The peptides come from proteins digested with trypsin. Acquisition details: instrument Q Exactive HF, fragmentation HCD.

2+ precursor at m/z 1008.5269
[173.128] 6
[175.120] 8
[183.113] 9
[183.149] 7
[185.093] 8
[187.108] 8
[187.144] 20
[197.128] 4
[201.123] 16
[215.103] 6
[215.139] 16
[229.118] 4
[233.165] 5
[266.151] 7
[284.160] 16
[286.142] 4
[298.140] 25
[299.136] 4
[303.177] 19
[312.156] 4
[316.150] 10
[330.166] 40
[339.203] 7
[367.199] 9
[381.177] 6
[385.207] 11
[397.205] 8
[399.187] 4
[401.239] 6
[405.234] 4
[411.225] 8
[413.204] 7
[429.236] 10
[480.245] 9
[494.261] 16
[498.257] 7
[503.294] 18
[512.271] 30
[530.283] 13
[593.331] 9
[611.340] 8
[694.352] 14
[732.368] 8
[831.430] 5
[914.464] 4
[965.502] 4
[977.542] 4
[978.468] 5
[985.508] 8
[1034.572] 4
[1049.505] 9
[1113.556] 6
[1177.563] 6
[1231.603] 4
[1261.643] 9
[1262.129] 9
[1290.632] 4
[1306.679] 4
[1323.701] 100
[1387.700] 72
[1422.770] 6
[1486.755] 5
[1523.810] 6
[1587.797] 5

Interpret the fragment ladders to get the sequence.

The uncharged mass of the precursor at m/z 1008.5269 (2+) is 2015.039 Da.

y ions in order from the C-terminus, measured from water plus a proton (19.018):
y1 175.120: +156.102 = R
y 503.294: +328.174 = a stretch of undetermined residues
y 732.368: +229.074 = a gap that fits D + N (order open)
y 831.430: +99.062 = V
y 978.468: +147.038 = M(+15.99)
y 1049.505: +71.037 = A
y 1177.563: +128.058 = Q
y 1290.632: +113.069 = L/I
y 1387.700: +97.068 = P
y 1486.755: +99.055 = V
y 1587.797: +101.042 = T
MH+ minus the last y ion: 428.25 = a stretch of undetermined residues

In the b series, reading runs from the N-terminus and begins at a proton (1.007):
b2 215.139: +214.132 = a gap that fits L/I + T (order open)
b3 330.166: +115.027 = D
b4 429.236: +99.070 = V
b5 530.283: +101.047 = T

Combined: <gap 214.132>DVTVPLQAM[Oxidation]V<gap 229.074><gap 328.174>R. These steps give only the mass of each gap. L stands for leucine or isoleucine, which have the same mass.

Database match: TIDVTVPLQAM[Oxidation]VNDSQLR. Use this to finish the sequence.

214.132 = TI (calculated 214.132)
229.074 = ND (calculated 229.070)
328.174 = SQL (calculated 328.175)
The peptide's calculated mass is 2015.036 Da.

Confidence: 99%
What each peak is: [(175.120, "y1"), (503.294, "y4"), (732.368, "y6"), (831.430, "y7"), (978.468, "y8"), (1049.505, "y9"), (1177.563, "y10"), (1290.632, "y11"), (1387.700, "y12"), (694.352, "y12^2"), (1486.755, "y13"), (1587.797, "y14"), (215.139, "b2"), (330.166, "b3"), (429.236, "b4"), (530.283, "b5"), (914.464, "y8-CH4SO"), (985.508, "y9-CH4SO"), (1323.701, "y12-CH4SO"), (1422.770, "y13-CH4SO"), (1523.810, "y14-CH4SO"), (197.128, "b2-H2O"), (312.156, "b3-H2O"), (411.225, "b4-H2O"), (512.271, "b5-H2O"), (611.340, "b6-H2O"), (187.144, "a2"), (401.239, "a4"), (173.128, "internal VT-CO"), (183.113, "internal VT-H2O"), (187.108, "internal DV-CO"), (201.123, "internal VT"), (215.103, "internal DV"), (229.118, "internal ID"), (298.140, "internal DVT-H2O"), (316.150, "internal DVT"), (339.203, "internal PLQ")]